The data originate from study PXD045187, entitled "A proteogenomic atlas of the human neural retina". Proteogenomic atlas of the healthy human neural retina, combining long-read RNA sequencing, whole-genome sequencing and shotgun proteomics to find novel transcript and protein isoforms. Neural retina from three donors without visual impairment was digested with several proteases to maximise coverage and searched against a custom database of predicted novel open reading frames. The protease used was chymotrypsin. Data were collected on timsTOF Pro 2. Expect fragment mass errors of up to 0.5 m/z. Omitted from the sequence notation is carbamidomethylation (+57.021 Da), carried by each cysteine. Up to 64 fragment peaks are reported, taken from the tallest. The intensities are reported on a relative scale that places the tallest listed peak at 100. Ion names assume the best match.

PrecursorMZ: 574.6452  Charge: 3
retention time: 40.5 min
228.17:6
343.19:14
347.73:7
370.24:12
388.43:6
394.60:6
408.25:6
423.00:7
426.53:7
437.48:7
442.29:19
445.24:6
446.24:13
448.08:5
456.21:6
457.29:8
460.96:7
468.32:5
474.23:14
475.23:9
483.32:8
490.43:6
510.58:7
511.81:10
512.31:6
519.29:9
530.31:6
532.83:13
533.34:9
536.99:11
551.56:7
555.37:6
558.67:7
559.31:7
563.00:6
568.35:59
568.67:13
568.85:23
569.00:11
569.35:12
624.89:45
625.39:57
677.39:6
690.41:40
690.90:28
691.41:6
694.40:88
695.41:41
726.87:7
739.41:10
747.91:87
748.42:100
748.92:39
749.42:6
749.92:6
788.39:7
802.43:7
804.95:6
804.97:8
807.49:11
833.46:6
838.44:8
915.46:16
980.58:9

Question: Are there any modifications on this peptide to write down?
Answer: Modifications to report: none.

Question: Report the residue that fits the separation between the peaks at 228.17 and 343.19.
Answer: The distance between the peaks is 115.02, which fits the residue mass of aspartate (D), 115.03.

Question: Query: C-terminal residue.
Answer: The residue is leucine or isoleucine (L/I).

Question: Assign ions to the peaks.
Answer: y3 = 370.24, y4 = 483.32, y6 = 694.40, y6++ = 347.73, y7 = 807.49, y8++ = 468.32, y9++ = 532.83, y10++ = 568.35, y11++ = 624.89, y12++ = 690.41, y13++ = 747.91, y14+++ = 536.99, b3 = 228.17, b4 = 343.19, b5 = 474.23, b9 = 915.46, b5-H2O = 456.21, a5 = 446.24, y6 13C = 695.41

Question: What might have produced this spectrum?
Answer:
#1 GGLDMLAEKLPNLTHL | 99%

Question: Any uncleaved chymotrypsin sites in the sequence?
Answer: Yes: after L3, L6 and L13 (3 in all).